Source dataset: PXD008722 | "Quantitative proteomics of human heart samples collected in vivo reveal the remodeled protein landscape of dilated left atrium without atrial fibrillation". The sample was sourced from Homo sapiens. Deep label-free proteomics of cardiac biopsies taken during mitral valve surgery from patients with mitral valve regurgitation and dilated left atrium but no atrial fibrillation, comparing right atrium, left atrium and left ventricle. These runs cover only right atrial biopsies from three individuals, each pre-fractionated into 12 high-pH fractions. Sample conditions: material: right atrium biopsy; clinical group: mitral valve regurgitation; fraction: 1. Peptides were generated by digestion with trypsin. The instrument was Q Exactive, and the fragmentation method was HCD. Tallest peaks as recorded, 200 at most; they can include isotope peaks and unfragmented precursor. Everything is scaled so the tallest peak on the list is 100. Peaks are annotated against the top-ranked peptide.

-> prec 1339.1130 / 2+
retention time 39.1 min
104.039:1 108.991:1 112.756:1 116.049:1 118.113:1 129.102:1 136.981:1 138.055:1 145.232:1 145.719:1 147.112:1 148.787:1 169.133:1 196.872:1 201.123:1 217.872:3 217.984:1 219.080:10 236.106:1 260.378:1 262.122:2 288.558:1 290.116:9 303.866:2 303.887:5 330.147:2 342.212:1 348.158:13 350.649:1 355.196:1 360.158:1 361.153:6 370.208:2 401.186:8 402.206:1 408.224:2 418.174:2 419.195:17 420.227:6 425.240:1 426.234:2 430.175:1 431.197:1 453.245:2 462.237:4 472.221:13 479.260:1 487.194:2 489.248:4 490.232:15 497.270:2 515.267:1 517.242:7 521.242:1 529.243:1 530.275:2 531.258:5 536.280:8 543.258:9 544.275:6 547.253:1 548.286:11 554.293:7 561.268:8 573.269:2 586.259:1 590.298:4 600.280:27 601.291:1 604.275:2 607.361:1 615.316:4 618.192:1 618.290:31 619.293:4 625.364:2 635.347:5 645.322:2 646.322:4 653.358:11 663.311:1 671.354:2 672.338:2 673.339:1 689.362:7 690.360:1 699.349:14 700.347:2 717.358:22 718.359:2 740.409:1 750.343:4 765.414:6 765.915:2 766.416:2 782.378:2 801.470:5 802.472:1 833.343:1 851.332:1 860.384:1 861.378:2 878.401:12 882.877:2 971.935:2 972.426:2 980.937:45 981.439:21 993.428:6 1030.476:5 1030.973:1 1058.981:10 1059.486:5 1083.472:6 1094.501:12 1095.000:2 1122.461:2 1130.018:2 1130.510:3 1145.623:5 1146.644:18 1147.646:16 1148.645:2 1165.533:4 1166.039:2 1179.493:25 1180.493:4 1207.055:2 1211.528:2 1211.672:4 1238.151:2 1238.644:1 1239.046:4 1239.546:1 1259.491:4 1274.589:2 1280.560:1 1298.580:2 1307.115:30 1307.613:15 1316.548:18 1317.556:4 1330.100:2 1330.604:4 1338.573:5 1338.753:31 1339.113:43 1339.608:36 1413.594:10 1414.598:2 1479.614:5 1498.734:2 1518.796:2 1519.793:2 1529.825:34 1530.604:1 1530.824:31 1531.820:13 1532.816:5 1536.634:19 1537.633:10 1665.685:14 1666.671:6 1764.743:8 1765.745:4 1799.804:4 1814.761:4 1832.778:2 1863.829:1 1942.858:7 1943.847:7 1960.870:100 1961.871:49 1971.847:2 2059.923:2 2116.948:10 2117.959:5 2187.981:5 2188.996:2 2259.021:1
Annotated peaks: 147.11 -> y1 +K, 420.23 -> y3 +C(+57.02)L, 548.29 -> y4 +Q, 663.31 -> y5 +D, 750.34 -> y6 +S, 878.40 -> y7 +Q, 993.43 -> y8 +D, 1122.46 -> y9 +E, 1179.49 -> y10 +G, 1316.55 -> y11 +H, 1479.61 -> y12 +Y, 1536.63 -> y13 +G, 1665.69 -> y14 +E, 833.34 -> y14^2, 1764.74 -> y15 +V, 882.88 -> y15^2, 1863.83 -> y16 +V, 1960.87 -> y17 +P, 980.94 -> y17^2, 2059.92 -> y18 +V, 1030.48 -> y18^2, 2116.95 -> y19 +G, 1058.98 -> y19^2, 2187.98 -> y20 +A, 1094.50 -> y20^2, 2259.02 -> y21 +A, 1130.02 -> y21^2, 1165.53 -> y22^2 +A, 1239.05 -> y23^2 +M(+15.99), 201.12 -> b2 +SI, 348.16 -> b3 +M(+15.99), 419.20 -> b4 +A, 490.23 -> b5 +A, 561.27 -> b6 +A, 618.29 -> b7 +G, 717.36 -> b8 +V, 1498.73 -> b15, 129.10 -> y1-18, 530.28 -> y4-18, 531.26 -> y4-17, 860.38 -> y7-18, 861.38 -> y7-17, 1942.86 -> y17-18, 971.94 -> y17-18^2, 1207.06 -> y23-64^2, 330.15 -> b3-18, 355.20 -> b4-64, 401.19 -> b4-18, 426.23 -> b5-64, 472.22 -> b5-18, 497.27 -> b6-64, 543.26 -> b6-18, 554.29 -> b7-64, 600.28 -> b7-18, 653.36 -> b8-64, 699.35 -> b8-18, 462.24 -> a5, 590.30 -> a7, 689.36 -> a8, 1307.12 -> p-64^2, 1330.10 -> p-18^2, 1339.11 -> p^2, 219.08 -> int M(+15.99)A, 290.12 -> int M(+15.99)AA, 361.15 -> int M(+15.99)AAA, 425.24 -> int PVVE, 487.19 -> int EGYH, 645.32 -> int PVVEGY, 619.29 -> b7 M+1, 690.36 -> a8 M+1, 700.35 -> b8-18 M+1, 718.36 -> b8 M+1, 981.44 -> y17^2 M+1, 1030.97 -> y18^2 M+1, 1059.49 -> y19^2 M+1, 1095.00 -> y20^2 M+1, 1130.51 -> y21^2 M+1, 1166.04 -> y22^2 M+1, 1180.49 -> y10 M+1, 1239.55 -> y23^2 M+1, 1307.61 -> p-64^2 M+1, 1317.56 -> y11 M+1, 1330.60 -> p-18^2 M+1, 1339.61 -> p^2 M+1, 1537.63 -> y13 M+1, 1765.75 -> y15 M+1, 1943.85 -> y17-18 M+1, 1961.87 -> y17 M+1, 2117.96 -> y19 M+1, 2189.00 -> y20 M+1
Assignment: SIM(+15.99)AAAGVPVVEGYHGEDQSDQC(+57.02)LK, high
Chemical formula: C112H177N31O41S2 | Calculated mass: 2676.2160 Da | Mass error: -1.7 ppm | Intensity explained: 72% | Residues whose order the peaks leave open: S1-I2, C23-L24